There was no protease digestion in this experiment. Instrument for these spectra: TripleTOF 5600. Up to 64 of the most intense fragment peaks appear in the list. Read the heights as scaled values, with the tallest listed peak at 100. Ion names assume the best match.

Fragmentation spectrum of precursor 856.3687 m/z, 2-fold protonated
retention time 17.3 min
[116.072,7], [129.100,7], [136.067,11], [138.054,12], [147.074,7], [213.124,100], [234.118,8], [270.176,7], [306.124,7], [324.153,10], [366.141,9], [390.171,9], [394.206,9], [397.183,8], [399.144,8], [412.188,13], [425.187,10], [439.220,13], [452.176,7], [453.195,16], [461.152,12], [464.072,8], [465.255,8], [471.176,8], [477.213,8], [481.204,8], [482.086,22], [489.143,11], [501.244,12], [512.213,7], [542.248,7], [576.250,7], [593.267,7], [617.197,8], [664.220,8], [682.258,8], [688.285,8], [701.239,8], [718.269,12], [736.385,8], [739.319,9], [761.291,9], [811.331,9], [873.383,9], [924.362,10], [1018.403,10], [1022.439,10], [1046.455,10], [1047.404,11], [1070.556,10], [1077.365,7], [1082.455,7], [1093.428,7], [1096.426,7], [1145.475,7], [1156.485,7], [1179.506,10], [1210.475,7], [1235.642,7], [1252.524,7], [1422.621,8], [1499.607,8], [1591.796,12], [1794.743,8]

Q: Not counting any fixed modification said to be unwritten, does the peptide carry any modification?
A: No, nothing to report.

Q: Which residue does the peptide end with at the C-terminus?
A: Residue: proline (P).

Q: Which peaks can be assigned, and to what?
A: 116.072: y1; 213.124: y2; 324.153: y3-H2O; 439.220: y4; 617.197: b5; 701.239: b6-NH3; 718.269: b6; 736.385: y7; 1077.365: b9; 1499.607: b13

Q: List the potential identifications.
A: {"EDNEETEETPVPEPP": "99%"}

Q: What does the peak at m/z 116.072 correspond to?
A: The peak at m/z 116.072 is assigned to y1, which represents the last residue (P), charge 1+.

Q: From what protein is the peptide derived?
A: Transmembrane protein 185A (TMEM185A, Q8NFB2), residues 302 to 316.